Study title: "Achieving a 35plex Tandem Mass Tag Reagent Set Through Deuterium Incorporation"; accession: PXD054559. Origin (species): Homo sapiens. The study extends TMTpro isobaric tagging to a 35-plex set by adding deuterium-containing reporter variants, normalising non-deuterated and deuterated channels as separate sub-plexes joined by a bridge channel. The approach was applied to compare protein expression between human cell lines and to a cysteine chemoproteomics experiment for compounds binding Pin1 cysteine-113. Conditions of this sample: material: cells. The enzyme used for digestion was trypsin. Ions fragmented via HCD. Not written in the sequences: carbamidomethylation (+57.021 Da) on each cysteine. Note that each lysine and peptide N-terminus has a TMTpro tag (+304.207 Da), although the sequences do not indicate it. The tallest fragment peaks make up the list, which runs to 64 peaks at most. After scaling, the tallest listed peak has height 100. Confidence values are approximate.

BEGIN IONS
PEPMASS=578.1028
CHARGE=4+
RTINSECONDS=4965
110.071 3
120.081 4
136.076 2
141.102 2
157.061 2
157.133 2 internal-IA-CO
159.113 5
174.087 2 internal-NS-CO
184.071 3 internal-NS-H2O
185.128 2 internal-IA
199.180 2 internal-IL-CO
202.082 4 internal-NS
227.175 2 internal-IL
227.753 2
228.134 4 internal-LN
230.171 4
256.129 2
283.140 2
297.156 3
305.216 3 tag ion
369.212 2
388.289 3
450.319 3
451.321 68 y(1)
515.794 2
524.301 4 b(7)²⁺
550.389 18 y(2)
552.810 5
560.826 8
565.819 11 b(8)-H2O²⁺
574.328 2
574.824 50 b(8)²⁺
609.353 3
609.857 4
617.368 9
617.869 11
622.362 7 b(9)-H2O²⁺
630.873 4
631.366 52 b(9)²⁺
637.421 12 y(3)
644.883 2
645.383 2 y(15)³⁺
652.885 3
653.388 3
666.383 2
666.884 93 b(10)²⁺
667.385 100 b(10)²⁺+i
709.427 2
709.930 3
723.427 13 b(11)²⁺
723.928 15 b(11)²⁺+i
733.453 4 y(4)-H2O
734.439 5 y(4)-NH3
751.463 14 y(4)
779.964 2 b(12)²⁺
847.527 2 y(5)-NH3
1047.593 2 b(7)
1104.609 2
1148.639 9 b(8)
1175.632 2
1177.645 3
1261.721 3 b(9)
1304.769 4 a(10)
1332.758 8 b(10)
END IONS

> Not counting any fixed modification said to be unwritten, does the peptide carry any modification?
Negative.

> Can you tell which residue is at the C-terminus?
Lysine [K].

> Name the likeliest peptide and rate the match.
ARPMSLSTIAILNSVK, 99%

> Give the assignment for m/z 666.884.
m/z 666.884 is b(10)²⁺: the first 10 residues (ARPMSLSTIA), charge 2+.